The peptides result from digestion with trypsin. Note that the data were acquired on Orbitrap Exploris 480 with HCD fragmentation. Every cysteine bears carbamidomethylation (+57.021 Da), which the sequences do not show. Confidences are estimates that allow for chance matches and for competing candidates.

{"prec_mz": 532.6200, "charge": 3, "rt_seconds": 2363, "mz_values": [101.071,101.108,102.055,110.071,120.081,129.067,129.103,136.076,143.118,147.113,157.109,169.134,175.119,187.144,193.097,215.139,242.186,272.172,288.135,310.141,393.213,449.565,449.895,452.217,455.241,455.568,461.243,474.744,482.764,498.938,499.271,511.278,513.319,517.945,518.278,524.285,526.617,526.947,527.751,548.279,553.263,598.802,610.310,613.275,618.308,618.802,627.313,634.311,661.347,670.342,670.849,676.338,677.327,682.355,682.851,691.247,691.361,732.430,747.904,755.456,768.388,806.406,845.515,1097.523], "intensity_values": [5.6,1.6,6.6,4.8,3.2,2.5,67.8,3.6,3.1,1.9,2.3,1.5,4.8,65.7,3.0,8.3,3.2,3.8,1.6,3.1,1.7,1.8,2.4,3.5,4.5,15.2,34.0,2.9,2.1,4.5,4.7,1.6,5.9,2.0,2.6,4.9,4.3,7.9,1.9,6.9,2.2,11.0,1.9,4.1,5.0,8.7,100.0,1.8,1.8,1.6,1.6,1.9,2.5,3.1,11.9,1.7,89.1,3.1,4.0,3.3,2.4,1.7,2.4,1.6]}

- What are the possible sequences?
  TLKGTFYGHYRPR
Est. probability: 99%
Competing matches: -

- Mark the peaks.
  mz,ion
627.313,y(10)²⁺
691.361,y(11)²⁺
187.144,a(2)
461.243,y(11)³⁺
682.851,y(11)-NH3²⁺
598.802,y(9)²⁺
618.802,y(10)-NH3²⁺
215.139,b(2)
526.947,p-NH3³⁺
548.279,y(8)²⁺
618.308,y(10)-H2O²⁺
175.119,y(1)
110.071,Imm-H
499.271,y(12)³⁺ M+1
498.938,y(12)³⁺
526.617,p-H2O³⁺
747.904,y(12)²⁺
272.172,y(2)
136.076,Imm-Y
120.081,Imm-F
242.186,internal LK
682.355,y(11)-H2O²⁺
474.744,y(7)²⁺
768.388,y(6)-NH3
157.109,y(1)-H2O
393.213,y(6)²⁺
101.108,Imm-K